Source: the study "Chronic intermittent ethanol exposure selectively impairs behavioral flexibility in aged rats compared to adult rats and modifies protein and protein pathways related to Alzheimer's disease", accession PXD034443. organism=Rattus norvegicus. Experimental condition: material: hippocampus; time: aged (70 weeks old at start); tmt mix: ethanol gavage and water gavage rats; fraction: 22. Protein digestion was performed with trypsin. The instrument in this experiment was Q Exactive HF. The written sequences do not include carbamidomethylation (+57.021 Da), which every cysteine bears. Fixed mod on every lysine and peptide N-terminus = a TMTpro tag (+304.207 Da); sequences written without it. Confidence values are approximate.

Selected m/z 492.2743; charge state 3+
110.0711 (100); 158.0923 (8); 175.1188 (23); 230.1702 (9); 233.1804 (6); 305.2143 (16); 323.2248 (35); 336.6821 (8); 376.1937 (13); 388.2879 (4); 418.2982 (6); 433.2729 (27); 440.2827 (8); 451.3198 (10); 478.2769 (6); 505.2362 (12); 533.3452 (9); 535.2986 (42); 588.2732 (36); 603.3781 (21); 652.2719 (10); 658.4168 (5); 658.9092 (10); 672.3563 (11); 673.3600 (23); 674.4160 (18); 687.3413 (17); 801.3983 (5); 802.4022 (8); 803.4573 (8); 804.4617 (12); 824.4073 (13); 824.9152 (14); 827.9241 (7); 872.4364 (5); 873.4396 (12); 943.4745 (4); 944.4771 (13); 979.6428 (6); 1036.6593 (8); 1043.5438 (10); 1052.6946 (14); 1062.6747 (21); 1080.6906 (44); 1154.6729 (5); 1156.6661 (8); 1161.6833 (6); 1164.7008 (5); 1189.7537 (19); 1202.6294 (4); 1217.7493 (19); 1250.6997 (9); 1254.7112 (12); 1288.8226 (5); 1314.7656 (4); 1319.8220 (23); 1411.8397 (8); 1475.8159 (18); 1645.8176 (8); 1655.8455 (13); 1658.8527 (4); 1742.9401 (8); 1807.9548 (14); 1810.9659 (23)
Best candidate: QVAAEHGFGVR (near certain, 99%)
Modifications: only the fixed ones
Protein match: Neuroendocrine convertase 2 (Pcsk2, P28841)
Position in protein: 47-57
Species: Rattus norvegicus
Neutral mass: 1473.801 Da
Order not fixed by the main ion series: F8-V10
Fragment annotation: 110.0711 -> immonium H, 158.0923 -> y1-NH3, 175.1188 -> y1, 305.2143 -> whole tag, 336.6821 -> y6(2+), 433.2729 -> b1, 478.2769 -> y4, 535.2986 -> y5, 603.3781 -> b3, 672.3563 -> y6, 674.4160 -> b4, 801.3983 -> y7, 803.4573 -> b5, 872.4364 -> y8, 943.4745 -> y9